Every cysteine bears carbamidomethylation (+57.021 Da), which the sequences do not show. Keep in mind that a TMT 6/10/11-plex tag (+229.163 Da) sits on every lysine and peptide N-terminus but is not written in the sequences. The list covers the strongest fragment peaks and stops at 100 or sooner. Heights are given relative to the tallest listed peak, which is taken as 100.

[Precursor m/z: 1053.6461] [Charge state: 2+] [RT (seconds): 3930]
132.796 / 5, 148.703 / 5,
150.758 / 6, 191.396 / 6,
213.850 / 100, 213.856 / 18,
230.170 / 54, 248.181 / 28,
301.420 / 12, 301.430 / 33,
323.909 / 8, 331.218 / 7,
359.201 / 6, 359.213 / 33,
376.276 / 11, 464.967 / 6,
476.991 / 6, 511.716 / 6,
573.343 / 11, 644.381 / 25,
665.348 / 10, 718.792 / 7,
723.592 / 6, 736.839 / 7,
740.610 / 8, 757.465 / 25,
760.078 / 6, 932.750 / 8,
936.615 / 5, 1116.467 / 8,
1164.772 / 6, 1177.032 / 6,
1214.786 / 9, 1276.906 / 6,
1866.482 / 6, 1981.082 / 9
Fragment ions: {"376.276": "y1+ +K", "359.213": "b1+ +E", "573.343": "b3+ +IT", "644.381": "b4+ +A", "757.465": "b5+ +L", "1214.786": "y7-CH4SO+", "331.218": "a1+", "230.170": "cleaved tag"}
Sequence: EITALAPSTM(ox)KIK 0.90
Elemental formula: C86[13C]12H171N18[15N]3O26S; Precursor mass error: +1.8 ppm; Explained intensity: 34%; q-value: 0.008; Measured neutral mass: 2105.278 Da

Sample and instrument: The sample is from Mus musculus. Insoluble proteome of hippocampus from 12-month-old wild-type and N40K transgenic mice (splicing-related Alzheimer's disease model) was profiled to find protein changes in insoluble fractions. Samples were TMT-multiplexed and fractionated by basic pH reverse-phase chromatography before LC-MS/MS. Recorded for this sample: run type: fraction series; material: hippocampus; time: 12 months of age; extract: RIPA-insoluble fraction (8 M urea, 2% SDS); tmt mix: wild type and N40K transgenic; fraction: 28. Cleaved with trypsin. Fragmentation: HCD; instrument: Q Exactive HF.